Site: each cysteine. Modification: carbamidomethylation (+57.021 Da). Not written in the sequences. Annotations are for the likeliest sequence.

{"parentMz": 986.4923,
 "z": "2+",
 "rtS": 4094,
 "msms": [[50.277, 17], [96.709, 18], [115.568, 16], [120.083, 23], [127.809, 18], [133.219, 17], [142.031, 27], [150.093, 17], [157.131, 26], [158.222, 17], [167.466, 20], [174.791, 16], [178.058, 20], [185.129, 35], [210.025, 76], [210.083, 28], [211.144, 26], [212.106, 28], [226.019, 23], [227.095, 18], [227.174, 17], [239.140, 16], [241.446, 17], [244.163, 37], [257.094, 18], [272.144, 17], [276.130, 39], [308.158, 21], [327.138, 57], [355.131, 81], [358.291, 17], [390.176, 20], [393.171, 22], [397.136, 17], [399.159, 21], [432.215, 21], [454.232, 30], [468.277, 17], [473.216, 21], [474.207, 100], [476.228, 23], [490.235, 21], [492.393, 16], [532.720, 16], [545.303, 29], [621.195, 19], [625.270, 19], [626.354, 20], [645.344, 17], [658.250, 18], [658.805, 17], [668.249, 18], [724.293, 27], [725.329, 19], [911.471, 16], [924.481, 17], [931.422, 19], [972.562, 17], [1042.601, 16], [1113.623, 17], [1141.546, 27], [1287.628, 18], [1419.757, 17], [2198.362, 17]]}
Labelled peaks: 432.215 y3 +QER | 545.303 y4 +L | 1042.601 y9 | 1113.623 y10 +A | 185.129 b2 +AL | 454.232 b5-18 | 157.131 a2
Top candidate: ALESAEEEAAELLALQER (fairly high)
Mods: none; Chemical formula: C83H138N22O33; Calculated monoisotopic mass: 1970.9797 Da; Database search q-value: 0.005; From protein: Protein SDA1 (CHLRE_06g277050v5, A0A2K3DNR0); Protein positions: 771-788; Observed mass: 1970.970 Da; Order taken from the database: A1-L2, E3-E8, A10-A14, Q16-R18

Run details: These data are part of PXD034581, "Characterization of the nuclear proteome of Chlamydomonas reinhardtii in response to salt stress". The sample originates from Chlamydomonas reinhardtii. Sample conditions: strain: CC-503 cw92 mt+; material: cells; extract: nuclear proteins; medium: TAP medium; time: 24 h. Proteins were digested with trypsin. The spectra were recorded on maXis.